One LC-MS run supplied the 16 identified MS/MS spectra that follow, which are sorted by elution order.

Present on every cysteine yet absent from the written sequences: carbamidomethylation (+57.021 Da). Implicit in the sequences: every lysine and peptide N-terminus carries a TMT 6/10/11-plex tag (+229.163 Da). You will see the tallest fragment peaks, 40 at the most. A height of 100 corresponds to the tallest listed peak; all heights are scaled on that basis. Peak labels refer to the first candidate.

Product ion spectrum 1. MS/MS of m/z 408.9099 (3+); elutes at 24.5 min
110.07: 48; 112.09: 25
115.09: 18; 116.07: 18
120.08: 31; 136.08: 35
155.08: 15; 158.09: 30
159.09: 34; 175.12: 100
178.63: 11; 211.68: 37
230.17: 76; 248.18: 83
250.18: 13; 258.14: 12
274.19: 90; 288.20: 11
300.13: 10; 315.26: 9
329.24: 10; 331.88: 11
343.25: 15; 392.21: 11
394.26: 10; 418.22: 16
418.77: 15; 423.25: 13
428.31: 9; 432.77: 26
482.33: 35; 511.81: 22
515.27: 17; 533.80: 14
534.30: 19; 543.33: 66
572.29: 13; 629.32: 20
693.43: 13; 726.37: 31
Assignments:
y1 +R 175.12
y3 +GW 418.22
y4 +P 515.27
y4^2+ 258.14
y5 +G 572.29
y6 +G 629.32
y7 +P 726.37
b1 +I 343.25
b2^2+ +R 250.18
b7^2+ 432.77
y1-17 158.09
b2-17 482.33
b5-17 693.43
a1 315.26
imm(R-17) 112.09
imm(W) 159.09
intact tag 230.17
Likeliest peptide: IRPGGPGWR, confident, 99%
Explained intensity: 44%; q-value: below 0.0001

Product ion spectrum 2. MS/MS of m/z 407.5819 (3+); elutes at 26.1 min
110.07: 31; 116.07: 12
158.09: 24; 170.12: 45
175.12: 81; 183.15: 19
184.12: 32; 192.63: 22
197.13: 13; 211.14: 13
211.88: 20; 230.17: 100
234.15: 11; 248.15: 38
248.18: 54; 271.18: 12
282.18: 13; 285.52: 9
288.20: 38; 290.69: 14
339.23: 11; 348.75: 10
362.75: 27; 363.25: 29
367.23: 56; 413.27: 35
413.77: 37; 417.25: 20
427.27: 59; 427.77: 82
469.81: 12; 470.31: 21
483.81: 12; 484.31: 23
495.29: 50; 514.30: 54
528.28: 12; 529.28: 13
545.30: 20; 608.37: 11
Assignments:
y1 +R 175.12
y3 +LE 417.25
y4 +P 514.30
b1 +H 367.23
b1^2+ 184.12
b2 +Q 495.29
b2^2+ 248.15
b3 +L 608.37
y1-17 158.09
a1 339.23
imm(H) 110.07
intact tag 230.17
Likeliest peptide: HQLVPLER, probable, 95%
Explained intensity: 43%; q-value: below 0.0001

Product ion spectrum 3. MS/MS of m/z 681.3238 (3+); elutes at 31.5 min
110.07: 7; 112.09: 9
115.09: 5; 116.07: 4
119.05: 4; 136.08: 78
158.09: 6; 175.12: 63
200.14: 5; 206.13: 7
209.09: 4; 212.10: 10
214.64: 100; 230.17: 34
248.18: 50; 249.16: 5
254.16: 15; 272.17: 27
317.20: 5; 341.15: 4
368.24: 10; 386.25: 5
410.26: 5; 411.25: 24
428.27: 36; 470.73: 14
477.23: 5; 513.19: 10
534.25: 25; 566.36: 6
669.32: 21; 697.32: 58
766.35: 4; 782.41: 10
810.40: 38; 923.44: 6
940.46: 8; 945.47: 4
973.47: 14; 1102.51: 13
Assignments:
y1 +R 175.12
y3 +PR 428.27
y3^2+ 214.64
y8 940.46
y8^2+ 470.73
b1 +S 317.20
b2 +C 477.23
b3 +G 534.25
b4 +Y 697.32
b5 +I 810.40
b6 +Y 973.47
b7 +E 1102.51
y1-17 158.09
y3-18 410.26
y3-17 411.25
y3-17^2+ 206.13
y8-17 923.44
a4 669.32
a5 782.41
a6 945.47
internal PN 212.10
internal PR 254.16
internal EPN 341.15
internal PNEGD 513.19
imm(R-17) 112.09
imm(Y) 136.08
intact tag 230.17
Likeliest peptide: SCGYIYEPNEGDPRR, confident, 99%
Explained intensity: 82%; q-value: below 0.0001

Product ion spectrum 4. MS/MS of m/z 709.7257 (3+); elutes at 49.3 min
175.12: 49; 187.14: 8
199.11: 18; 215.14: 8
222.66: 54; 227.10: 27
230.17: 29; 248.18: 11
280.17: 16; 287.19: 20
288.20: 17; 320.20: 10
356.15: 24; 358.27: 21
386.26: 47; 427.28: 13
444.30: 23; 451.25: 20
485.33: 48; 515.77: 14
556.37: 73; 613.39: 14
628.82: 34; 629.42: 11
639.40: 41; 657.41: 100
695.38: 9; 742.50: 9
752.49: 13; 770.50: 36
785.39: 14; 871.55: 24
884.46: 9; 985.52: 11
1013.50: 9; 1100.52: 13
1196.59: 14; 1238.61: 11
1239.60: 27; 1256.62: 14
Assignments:
y1 +R 175.12
y2 +L 288.20
y3 +R 444.30
y3^2+ 222.66
y4^2+ +D 280.17
y7^2+ +VNE 451.25
y8^2+ +E 515.77
y10 +PE 1256.62
y10^2+ 628.82
b1 +G 287.19
b2 +V 386.26
b3 +V 485.33
b4 +A 556.37
b5 +T 657.41
b6 +L 770.50
b7 +T 871.55
y3-17 427.28
y6-17 785.39
y7-17 884.46
y8-17 1013.50
y10-18 1238.61
y10-17 1239.60
b5-18 639.40
b6-18 752.49
a2 358.27
a5 629.42
a6 742.50
internal TL-28 187.14
internal TP 199.11
internal TL 215.14
internal PE 227.10
internal PEE 356.15
intact tag 230.17
Likeliest peptide: GVVATLTPEEVNEDRLR, confident, 99%
Explained intensity: 91%; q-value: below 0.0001

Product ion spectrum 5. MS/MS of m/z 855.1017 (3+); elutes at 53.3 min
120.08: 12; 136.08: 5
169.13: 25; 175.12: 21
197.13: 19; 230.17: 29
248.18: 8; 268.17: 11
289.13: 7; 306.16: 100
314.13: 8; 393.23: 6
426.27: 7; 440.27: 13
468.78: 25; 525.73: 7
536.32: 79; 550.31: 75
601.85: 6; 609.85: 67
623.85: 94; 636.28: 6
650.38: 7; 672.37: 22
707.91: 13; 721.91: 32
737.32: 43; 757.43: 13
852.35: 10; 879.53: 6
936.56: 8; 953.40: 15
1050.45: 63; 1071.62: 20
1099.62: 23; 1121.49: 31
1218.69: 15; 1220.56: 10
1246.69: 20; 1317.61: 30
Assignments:
y1 +R 175.12
y2 +M 306.16
y5 +SQD 636.28
y6 +T 737.32
y7 +D 852.35
y8 +T 953.40
y9 +P 1050.45
y9^2+ 525.73
y10 +A 1121.49
y11 +V 1220.56
y12 +P 1317.61
b1 +Y 393.23
b3 +KE 879.53
b3^2+ 440.27
b4 +G 936.56
b4^2+ 468.78
b5 +Y 1099.62
b5^2+ 550.31
b6 +F 1246.69
b6^2+ 623.85
b7^2+ +P 672.37
b8^2+ +V 721.91
b9^2+ +A 757.43
y2-17 289.13
a5 1071.62
a6 1218.69
internal PV-28 169.13
internal PV 197.13
internal PVA 268.17
internal PTD 314.13
imm(F) 120.08
imm(Y) 136.08
intact tag 230.17
Likeliest peptide: YKEGYFPVAPTDTSQDMR, confident, 99%
Explained intensity: 82%; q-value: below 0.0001

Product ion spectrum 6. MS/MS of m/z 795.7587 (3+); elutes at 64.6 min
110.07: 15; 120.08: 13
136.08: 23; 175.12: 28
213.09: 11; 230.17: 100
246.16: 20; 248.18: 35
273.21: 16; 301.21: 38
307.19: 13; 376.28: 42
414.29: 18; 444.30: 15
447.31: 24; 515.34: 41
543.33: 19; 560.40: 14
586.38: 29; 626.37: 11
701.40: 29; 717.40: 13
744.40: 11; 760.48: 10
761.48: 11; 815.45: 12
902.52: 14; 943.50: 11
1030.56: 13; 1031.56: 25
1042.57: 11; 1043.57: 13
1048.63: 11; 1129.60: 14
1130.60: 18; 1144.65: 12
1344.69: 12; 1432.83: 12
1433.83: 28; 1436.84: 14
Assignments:
y1 +R 175.12
y2 +A 246.16
y6 744.40
y10 1129.60
b2 +TL 444.30
b3 +A 515.34
b4 +A 586.38
b5 +D 701.40
b6 +N 815.45
b7 +Q 943.50
b8 +V 1042.57
intact tag 230.17
b8 isotope 1043.57
y10 isotope 1130.60
Likeliest peptide: TLAADNQVDVSGQIQQLEAR, confident, 99%
Explained intensity: 43%; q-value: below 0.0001

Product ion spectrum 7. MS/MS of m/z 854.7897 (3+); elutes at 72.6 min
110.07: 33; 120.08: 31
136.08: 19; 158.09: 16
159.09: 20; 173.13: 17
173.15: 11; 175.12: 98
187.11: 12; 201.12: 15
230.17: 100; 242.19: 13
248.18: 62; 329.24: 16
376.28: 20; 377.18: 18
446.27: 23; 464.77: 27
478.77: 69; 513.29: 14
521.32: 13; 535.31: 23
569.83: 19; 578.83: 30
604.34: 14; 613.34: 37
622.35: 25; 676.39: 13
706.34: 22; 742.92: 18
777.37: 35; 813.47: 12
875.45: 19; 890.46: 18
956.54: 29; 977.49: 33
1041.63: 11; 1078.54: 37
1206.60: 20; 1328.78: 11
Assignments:
y1 +R 175.12
y3 +SD 377.18
y6 +TVE 706.34
y7 +A 777.37
y8 +L 890.46
y9 +S 977.49
y10 +T 1078.54
y11 +Q 1206.60
b6 956.54
b6^2+ 478.77
b7^2+ +I 535.31
b8^2+ +S 578.83
b9^2+ +S 622.35
b11^2+ +LQ 742.92
y1-17 158.09
b8-18^2+ 569.83
b9-18^2+ 613.34
internal IS-28 173.13
internal IS 201.12
intact tag 230.17
Likeliest peptide: RELEAQISSLQTSLATVESDR, confident, 99%
Explained intensity: 63%; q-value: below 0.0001

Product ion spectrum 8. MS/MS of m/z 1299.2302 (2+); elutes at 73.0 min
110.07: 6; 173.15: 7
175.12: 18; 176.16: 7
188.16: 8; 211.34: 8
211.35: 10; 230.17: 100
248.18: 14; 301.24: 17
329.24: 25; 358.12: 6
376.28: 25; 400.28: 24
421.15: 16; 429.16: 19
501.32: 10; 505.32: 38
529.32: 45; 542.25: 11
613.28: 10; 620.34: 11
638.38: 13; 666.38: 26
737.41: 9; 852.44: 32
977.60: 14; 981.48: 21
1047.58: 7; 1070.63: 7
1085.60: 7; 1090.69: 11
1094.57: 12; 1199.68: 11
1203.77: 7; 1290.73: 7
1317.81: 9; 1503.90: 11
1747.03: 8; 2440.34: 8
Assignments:
y1 +K 376.28
y2 +E 505.32
y3 +D 620.34
y4 +K 977.60
y5 +L 1090.69
y6 +L 1203.77
y7 +N 1317.81
y8 +W 1503.90
b1 +V 329.24
b2 +A 400.28
b3 +E 529.32
b4 +H 666.38
b5 +A 737.41
b6 +D 852.44
b7 +E 981.48
b8 +I 1094.57
a1 301.24
a3 501.32
a4 638.38
parent-17^2+ 1290.73
imm(H) 110.07
intact tag 230.17
Likeliest peptide: VAEHADEIWNLLKDEK, confident, 99%
Explained intensity: 72%; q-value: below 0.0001

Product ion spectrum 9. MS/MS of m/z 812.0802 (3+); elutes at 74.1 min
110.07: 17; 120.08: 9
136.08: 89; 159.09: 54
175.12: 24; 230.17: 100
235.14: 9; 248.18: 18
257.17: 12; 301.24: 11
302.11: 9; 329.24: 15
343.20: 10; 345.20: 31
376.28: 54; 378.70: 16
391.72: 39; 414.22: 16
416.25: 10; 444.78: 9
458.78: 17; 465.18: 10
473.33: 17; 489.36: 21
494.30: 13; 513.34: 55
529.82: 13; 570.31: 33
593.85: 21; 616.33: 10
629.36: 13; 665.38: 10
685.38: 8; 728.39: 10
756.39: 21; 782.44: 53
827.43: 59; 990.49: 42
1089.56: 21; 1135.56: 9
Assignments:
y1 +K 376.28
y2 +H 513.34
y2^2+ 257.17
y4 +GD 685.38
y4^2+ 343.20
y5 +P 782.44
y5^2+ 391.72
b1 +D 345.20
b3 +PQ 570.31
b4 +W 756.39
b5 +A 827.43
b6 +Y 990.49
b7 +V 1089.56
a4 728.39
internal WD 302.11
internal YWD 465.18
imm(H) 110.07
imm(Y) 136.08
imm(W) 159.09
intact tag 230.17
Likeliest peptide: DPQWAYVYWDVPGDHK, confident, 99%
Explained intensity: 72%; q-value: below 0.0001

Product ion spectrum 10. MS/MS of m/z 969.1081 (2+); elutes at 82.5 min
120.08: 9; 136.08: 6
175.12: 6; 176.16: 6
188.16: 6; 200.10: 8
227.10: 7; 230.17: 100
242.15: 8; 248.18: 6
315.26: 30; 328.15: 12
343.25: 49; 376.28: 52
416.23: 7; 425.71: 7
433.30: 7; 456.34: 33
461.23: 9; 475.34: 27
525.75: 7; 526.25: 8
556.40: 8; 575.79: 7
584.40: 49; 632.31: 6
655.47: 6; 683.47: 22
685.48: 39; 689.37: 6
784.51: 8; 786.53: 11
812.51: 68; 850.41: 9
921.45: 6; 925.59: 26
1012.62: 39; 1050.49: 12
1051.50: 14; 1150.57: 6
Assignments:
y1 +K 376.28
y2 +V 475.34
y4 +PI 685.48
y5 +T 786.53
y7 +PE 1012.62
b1 +I 343.25
b2 +L 456.34
b3 +Q 584.40
b4 +V 683.47
b5 +E 812.51
b6 +I 925.59
a1 315.26
a3 556.40
a4 655.47
a5 784.51
internal PE 227.10
internal LQ 242.15
internal PET 328.15
intact tag 230.17
Likeliest peptide: ILQVEIPETPIVK, confident, 99%
Explained intensity: 79%; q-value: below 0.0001
Probable co-eluting peptide: AESDFAAEVAAQAAAAQS (2+), giving b4 632.31, b6 850.41, b7 921.45, b8 1050.49

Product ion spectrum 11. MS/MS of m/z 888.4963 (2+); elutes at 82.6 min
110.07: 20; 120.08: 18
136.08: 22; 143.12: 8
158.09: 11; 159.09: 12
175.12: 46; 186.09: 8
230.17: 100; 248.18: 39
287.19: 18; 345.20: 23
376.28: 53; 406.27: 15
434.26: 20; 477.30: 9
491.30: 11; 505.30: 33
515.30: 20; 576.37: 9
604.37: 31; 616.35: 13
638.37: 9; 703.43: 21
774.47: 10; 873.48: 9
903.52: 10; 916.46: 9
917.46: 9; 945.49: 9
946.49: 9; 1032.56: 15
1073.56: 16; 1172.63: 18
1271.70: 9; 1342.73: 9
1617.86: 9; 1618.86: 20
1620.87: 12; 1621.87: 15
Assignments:
y1 +R 175.12
y8 873.48
y10 +AE 1073.56
y11 +V 1172.63
y12 +V 1271.70
y13 +A 1342.73
b1 +G 287.19
b2 +F 434.26
b3 +A 505.30
b4 +V 604.37
b5 +V 703.43
b6 +A 774.47
b7 +E 903.52
b8 +E 1032.56
y1-17 158.09
a2 406.27
a3 477.30
a4 576.37
internal GQ 186.09
imm(F) 120.08
intact tag 230.17
Likeliest peptide: GFAVVAEEVGQLATR, confident, 99%
Explained intensity: 58%; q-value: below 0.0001

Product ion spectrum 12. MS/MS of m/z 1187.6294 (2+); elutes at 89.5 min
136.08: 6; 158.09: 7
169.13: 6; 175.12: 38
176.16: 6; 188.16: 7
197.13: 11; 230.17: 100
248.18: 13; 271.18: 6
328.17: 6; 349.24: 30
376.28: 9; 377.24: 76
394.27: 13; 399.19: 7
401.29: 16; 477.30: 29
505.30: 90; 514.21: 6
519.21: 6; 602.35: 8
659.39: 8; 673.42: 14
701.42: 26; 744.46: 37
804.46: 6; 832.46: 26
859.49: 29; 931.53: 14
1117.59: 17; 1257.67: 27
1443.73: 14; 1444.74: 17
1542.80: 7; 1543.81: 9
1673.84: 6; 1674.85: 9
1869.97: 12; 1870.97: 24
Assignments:
y1 +R 175.12
y3 +IL 401.29
y6 +TIE 744.46
y7 +D 859.49
y11 1257.67
y13 +GE 1443.73
y14 +V 1542.80
y15 +M 1673.84
y17 +PV 1869.97
b1 +F 377.24
b2 +Q 505.30
b3 +P 602.35
b4 +V 701.42
b5 +M 832.46
b6 +V 931.53
b8 +GE 1117.59
y1-17 158.09
y2-17 271.18
a1 349.24
a2 477.30
a4 673.42
a5 804.46
internal PV-28 169.13
internal PV 197.13
internal PVM 328.17
internal PSVD 399.19
internal PSVDD 514.21
intact tag 230.17
y13 isotope 1444.74
y14 isotope 1543.81
y15 isotope 1674.85
y17 isotope 1870.97
Likeliest peptide: FQPVMVGEPSVDDTIEILR, confident, 99%
Explained intensity: 91%; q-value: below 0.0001

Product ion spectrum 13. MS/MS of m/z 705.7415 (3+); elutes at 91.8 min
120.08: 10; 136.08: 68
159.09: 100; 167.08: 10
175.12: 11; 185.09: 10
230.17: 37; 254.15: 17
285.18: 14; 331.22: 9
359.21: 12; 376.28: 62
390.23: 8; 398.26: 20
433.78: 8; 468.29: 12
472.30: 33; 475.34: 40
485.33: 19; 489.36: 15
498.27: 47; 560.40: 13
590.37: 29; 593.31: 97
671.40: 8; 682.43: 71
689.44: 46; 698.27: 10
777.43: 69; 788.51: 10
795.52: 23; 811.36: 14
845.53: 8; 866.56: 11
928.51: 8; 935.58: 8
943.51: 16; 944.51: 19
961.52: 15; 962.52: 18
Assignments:
y1 +K 376.28
y2 +V 475.34
y3 +D 590.37
y4 +V 689.44
y5 +V 788.51
y6 +G 845.53
b1 +E 359.21
b2 +I 472.30
b4 +PI 682.43
b5 +L 795.52
b6 +A 866.56
b7-18 935.58
a1 331.22
intact tag 230.17
Likeliest peptide: EIPILASAMDGVVDVK, confident, 99%
Explained intensity: 38%; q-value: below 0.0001
Probable co-eluting peptide: LAAWQELTAAAFDPPER (3+), giving y1 175.12, b3 485.33, y4 498.27, b4 671.40, b6 928.51

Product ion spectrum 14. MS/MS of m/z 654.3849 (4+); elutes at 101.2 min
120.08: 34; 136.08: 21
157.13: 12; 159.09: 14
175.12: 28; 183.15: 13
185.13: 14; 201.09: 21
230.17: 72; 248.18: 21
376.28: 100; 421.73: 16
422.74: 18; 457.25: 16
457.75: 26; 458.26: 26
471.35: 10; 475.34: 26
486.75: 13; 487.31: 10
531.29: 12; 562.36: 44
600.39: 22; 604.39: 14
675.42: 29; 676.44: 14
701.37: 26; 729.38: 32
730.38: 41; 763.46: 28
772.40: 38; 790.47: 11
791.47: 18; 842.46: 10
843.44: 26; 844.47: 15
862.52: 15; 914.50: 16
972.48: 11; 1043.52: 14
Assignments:
y1 +K 376.28
y2 +V 475.34
y3 +E 604.39
y4 +A 675.42
b4 701.37
b5 +A 772.40
b6 +A 843.44
b7 +E 972.48
b8 +A 1043.52
intact tag 230.17
Likeliest peptide: QLDDAAEALLKEAIAEVK, confident, 99%
Explained intensity: 38%; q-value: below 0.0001

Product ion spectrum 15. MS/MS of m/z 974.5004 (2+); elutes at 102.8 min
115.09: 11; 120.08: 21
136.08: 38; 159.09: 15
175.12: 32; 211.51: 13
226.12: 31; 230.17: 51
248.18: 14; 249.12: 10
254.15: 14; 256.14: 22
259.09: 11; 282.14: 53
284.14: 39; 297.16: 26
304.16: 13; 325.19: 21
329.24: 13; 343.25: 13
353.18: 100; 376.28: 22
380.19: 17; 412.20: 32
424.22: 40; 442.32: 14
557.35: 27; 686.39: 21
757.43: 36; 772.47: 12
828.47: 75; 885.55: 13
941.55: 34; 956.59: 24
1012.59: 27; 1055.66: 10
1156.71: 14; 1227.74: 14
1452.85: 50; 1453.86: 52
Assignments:
b1 +V 329.24
b2 +L 442.32
b3 +D 557.35
b4 +E 686.39
b5 +A 757.43
b6 +A 828.47
b7 +I 941.55
b8 +A 1012.59
y2-18 259.09
internal PWQ 412.20
imm(F) 120.08
imm(W) 159.09
intact tag 230.17
Likeliest peptide: VLDEAAIATPWQFEE, confident, 99%
Explained intensity: 34%; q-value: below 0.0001

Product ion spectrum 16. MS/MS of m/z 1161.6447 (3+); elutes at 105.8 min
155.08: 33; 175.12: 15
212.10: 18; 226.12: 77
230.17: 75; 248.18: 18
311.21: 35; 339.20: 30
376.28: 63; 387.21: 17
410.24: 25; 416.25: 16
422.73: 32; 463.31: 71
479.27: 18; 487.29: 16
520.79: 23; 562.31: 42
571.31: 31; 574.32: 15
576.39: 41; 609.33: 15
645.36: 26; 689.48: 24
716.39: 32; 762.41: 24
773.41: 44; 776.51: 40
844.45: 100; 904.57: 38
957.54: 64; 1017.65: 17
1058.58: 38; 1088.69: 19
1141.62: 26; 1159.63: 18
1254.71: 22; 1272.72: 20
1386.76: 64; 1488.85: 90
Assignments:
y1 +K 376.28
y2 +S 463.31
y3 +L 576.39
y4 +L 689.48
y5 +S 776.51
y6 +Q 904.57
y7 +I 1017.65
y8 +A 1088.69
y12 1488.85
b1 +W 416.25
b2 +A 487.29
b3 +S 574.32
b4 +A 645.36
b5 +A 716.39
b6 +G 773.41
b7 +A 844.45
b8 +L 957.54
b9 +T 1058.58
b10 +T 1159.63
b11 +L 1272.72
b12 +N 1386.76
b10-18 1141.62
b11-18 1254.71
internal PG 155.08
internal NP 212.10
internal QP 226.12
internal PGAI 339.20
internal PGAIA 410.24
intact tag 230.17
Likeliest peptide: WASAAGALTTLNPGAIAAQPTSDAIQSLLSK, confident, 99%
Explained intensity: 81%; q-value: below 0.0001

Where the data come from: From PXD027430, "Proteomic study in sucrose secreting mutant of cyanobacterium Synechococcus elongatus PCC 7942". The sample was taken from Synechococcus elongatus PCC 7942 = FACHB-805. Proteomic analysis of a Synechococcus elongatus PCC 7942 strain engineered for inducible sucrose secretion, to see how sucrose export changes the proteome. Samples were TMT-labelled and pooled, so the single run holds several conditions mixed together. Experimental condition: strain: PCC 7942. The protein sample was treated with trypsin for digestion. The instrument used was Q Exactive HF.